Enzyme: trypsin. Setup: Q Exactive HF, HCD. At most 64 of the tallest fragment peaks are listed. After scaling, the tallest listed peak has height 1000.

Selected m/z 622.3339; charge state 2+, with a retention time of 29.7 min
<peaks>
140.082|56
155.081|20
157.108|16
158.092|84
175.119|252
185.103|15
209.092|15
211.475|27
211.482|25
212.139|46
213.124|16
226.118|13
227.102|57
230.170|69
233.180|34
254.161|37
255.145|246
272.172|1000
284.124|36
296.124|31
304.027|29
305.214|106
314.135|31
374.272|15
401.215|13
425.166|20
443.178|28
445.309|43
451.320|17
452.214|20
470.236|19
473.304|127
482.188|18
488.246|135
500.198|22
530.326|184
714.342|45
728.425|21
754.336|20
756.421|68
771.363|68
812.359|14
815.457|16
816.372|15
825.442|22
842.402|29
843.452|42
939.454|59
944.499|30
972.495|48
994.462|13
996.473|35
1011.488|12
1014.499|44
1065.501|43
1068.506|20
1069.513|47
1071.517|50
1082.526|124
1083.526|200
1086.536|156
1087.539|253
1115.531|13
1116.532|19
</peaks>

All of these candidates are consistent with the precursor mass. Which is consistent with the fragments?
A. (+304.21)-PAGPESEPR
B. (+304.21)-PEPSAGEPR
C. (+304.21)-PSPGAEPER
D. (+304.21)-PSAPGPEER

(A)
Matching b and y ions: 12 for A, 6 for B, 4 for C and 2 for D.

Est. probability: 99%
Matched peaks:
y2: 272.172
y1: 175.119
y2-NH3: 255.145
b3: 530.326
y4: 488.246
b2: 473.304
intact tag: 305.214
y1-NH3: 158.092
b5: 756.421
y7: 771.363
internal PE: 227.102
b7: 972.495
y6: 714.342
a2: 445.309
b6: 843.452
y2-H2O: 254.161
internal GPE: 284.124
internal PES-H2O: 296.124
internal PES: 314.135
a7: 944.499
y8: 842.402
internal PESE: 443.178
b6-H2O: 825.442
a5: 728.425
y7-NH3: 754.336
internal GP: 155.081
y4-H2O: 470.236
a6: 815.457
y1-H2O: 157.108
a1: 374.272
internal PE-H2O: 209.092
internal AGP: 226.118
y3: 401.215